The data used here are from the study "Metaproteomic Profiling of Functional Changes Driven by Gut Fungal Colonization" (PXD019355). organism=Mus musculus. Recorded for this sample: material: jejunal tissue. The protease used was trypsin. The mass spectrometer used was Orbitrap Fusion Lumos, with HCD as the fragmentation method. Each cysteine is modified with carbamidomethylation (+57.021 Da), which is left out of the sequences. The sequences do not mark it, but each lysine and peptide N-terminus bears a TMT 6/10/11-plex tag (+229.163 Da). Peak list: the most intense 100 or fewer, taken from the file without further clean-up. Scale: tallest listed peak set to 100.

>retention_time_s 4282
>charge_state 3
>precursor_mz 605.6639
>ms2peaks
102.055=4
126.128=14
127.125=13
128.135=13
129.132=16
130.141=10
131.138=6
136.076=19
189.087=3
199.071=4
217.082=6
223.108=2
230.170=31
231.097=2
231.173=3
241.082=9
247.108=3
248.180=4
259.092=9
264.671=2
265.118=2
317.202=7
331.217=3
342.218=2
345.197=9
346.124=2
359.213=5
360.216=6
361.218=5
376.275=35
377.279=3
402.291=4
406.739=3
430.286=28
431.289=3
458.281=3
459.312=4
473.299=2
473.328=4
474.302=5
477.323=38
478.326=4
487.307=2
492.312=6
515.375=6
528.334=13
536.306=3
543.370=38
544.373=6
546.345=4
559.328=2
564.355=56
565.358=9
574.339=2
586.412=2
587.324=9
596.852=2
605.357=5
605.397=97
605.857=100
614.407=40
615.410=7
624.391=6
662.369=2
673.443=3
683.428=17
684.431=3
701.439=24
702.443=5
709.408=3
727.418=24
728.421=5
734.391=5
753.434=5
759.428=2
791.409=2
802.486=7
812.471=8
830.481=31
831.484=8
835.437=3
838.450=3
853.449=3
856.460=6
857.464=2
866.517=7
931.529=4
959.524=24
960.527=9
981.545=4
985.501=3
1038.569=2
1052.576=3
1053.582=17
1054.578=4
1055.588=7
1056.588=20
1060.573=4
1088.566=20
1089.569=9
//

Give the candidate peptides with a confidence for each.
SLIASEEEYSTK [almost certain]

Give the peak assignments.
102.055 imm(E)
126.128 reporter
127.125 reporter
128.135 reporter
129.132 reporter
130.141 reporter
131.138 reporter
136.076 imm(Y)
189.087 int(ST)
199.071 int(SE-H2O)
217.082 int(SE)
230.170 cleaved tag
231.097 int(EE-CO)
231.173 cleaved tag isotope
241.082 int(EE-H2O)
259.092 int(EE)
317.202 b1+
346.124 int(SEE)
376.275 y1+
377.279 y1+ isotope
402.291 a2+
430.286 b2+
431.289 b2+ isotope
459.312 y2-H2O+
477.323 y2+
478.326 y2+ isotope
515.375 a3+
543.370 b3+
544.373 b3+ isotope
546.345 y3-H2O+
564.355 y3+
565.358 y3+ isotope
586.412 a4+
614.407 b4+
615.410 b4+ isotope
673.443 a5+
683.428 b5-H2O+
684.431 b5-H2O+ isotope
701.439 b5+
702.443 b5+ isotope
709.408 y4-H2O+
727.418 y4+
728.421 y4+ isotope
802.486 a6+
812.471 b6-H2O+
830.481 b6+
831.484 b6+ isotope
838.450 y5-H2O+
856.460 y5+
857.464 y5+ isotope
931.529 a7+
959.524 b7+
960.527 b7+ isotope
985.501 y6+
1060.573 a8+
1088.566 b8+
1089.569 b8+ isotope

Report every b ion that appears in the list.
b1, b2, b3, b4, b5, b6, b7 and b8.

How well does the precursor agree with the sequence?
Computed m/z 605.6644, giving -0.9 ppm error.

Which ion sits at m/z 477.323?
The peak at m/z 477.323 belongs to y2+, i.e. the last 2 residues (TK), charge 1+.